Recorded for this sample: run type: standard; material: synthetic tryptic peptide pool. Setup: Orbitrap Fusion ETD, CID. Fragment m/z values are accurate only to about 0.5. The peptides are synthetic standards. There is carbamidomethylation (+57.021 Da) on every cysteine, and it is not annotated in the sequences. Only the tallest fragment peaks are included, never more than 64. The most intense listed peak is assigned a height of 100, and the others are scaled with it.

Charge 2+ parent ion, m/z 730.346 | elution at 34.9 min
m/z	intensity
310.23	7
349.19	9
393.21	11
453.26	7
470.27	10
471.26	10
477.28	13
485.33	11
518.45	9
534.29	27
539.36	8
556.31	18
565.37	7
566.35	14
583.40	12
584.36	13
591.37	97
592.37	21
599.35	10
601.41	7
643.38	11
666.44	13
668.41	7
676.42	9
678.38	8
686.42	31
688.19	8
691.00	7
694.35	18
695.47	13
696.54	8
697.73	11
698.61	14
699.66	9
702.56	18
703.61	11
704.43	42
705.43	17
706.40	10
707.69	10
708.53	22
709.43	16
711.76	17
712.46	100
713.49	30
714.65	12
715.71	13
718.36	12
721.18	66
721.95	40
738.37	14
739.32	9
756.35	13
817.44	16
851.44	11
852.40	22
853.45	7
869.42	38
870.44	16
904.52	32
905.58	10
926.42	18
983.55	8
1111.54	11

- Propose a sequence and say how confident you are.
    DYNYSLLGGGASSR - 0.99

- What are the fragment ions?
  y3+ = 349.19; y5+ = 477.28; y6+ = 534.29; y7+ = 591.37; y8+ = 704.43; y9+ = 817.44; y10+ = 904.52; b3+ = 393.21; b4+ = 556.31; b5+ = 643.38; b6+ = 756.35; b7+ = 869.42; b8+ = 926.42; b9+ = 983.55; b11+ = 1111.54; b4-NH3+ = 539.36; b6-H2O+ = 738.37; b7-H2O+ = 851.44; b7-NH3+ = 852.40; parent-H2O++ = 721.18; y7+ 13C = 592.37; y8+ 13C = 705.43; b7-NH3+ 13C = 853.45; b7+ 13C = 870.44; y10+ 13C = 905.58

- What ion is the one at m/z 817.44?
  What appears at m/z 817.44 is y9+, namely the last 9 residues (LLGGGASSR), charge 1+.

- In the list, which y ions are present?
  y3, y5, y6, y7, y8, y9 and y10.

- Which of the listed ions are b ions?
  b3, b4, b5, b6, b7, b8, b9 and b11.